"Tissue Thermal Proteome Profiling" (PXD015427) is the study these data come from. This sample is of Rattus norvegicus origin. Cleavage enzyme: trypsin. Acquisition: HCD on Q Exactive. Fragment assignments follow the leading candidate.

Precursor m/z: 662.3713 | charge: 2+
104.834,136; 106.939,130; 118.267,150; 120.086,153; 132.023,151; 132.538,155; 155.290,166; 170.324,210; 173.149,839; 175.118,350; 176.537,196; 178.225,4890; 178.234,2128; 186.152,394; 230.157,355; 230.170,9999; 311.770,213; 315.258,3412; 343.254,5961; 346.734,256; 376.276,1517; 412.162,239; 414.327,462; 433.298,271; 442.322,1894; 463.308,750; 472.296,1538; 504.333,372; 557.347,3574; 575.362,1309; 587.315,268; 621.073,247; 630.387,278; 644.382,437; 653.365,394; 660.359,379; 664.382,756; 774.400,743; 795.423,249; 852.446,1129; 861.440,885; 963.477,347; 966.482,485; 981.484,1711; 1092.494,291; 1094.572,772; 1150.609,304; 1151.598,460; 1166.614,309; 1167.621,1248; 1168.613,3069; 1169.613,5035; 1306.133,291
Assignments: 376.276 [y_1]; 463.308 [y_2]; 664.382 [y_4]; 795.423 [y_5]; 852.446 [y_6]; 981.484 [y_7]; 343.254 [b_1]; 472.296 [b_2]; 660.359 [b_4]; 774.400 [b_5]; 861.440 [b_6]; 963.477 [y_7-H2O]; 315.258 [a_1]; 653.365 [precursor-H2O^2+]; 230.170 [whole tag]
What it could be:
1) (tmt)-IEGMNSSK(tmt)	very high, 99%
Modified residues: a TMT 6/10/11-plex tag on the N-terminus and a TMT 6/10/11-plex tag on K8; Molecular formula: C50[13C]8H100N12[15N]2O18S; Explained intensity: 48%; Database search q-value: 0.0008; From protein: TBC1 domain family member 1 (Tbc1d1, A0A8I5ZMX5); Position in protein: 396-403